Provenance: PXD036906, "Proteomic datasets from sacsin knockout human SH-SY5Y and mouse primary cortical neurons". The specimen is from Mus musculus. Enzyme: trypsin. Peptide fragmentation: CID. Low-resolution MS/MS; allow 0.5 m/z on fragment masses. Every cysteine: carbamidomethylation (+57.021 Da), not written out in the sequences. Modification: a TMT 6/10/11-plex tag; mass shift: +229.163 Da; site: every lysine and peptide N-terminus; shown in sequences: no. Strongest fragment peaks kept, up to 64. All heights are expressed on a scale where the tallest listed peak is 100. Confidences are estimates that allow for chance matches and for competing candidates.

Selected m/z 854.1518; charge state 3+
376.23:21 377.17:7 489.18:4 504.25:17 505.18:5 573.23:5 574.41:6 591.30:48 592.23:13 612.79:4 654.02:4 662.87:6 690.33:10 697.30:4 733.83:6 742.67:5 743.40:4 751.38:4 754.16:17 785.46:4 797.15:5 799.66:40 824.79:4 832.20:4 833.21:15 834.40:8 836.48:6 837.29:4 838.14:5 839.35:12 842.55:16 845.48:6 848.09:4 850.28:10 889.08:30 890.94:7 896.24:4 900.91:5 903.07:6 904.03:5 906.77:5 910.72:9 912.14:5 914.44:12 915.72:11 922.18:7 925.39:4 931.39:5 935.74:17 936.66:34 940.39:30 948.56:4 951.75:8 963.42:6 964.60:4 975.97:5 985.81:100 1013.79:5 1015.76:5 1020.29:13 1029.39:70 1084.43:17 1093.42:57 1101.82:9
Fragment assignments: y(1) 376.23, y(2) 504.25, y(3) 591.30, y(4) 690.33, y(5) 850.28, y(6) 963.42, b(5) 751.38, b(6) 914.44, b(10)^2 662.87, b(12)^2 799.66, b(14)^2 935.74, b(15)^2 985.81, b(16)^2 1029.39, b(17)^2 1093.42, y(1) iso1 377.17, y(2) iso1 505.18, y(3) iso1 592.23, y(6) iso1 964.60
First choice: HSLALYPLVTCLLCVSQK, probability 99%
Formula: C110[13C]8H196N26[15N]2O30S2
Theoretical neutral mass: 2559.4323 Da
Precursor mass error: +0.5 ppm
Explained intensity: 54%
Backbone bonds with an ion: 9 of 17
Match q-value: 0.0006
Protein match: Protein furry homolog (Fry, E9Q8I9)
Residues: 357-374
Taxon: Mus musculus
Residues the ladder does not order: H1-L5, P7-T10, C11-L12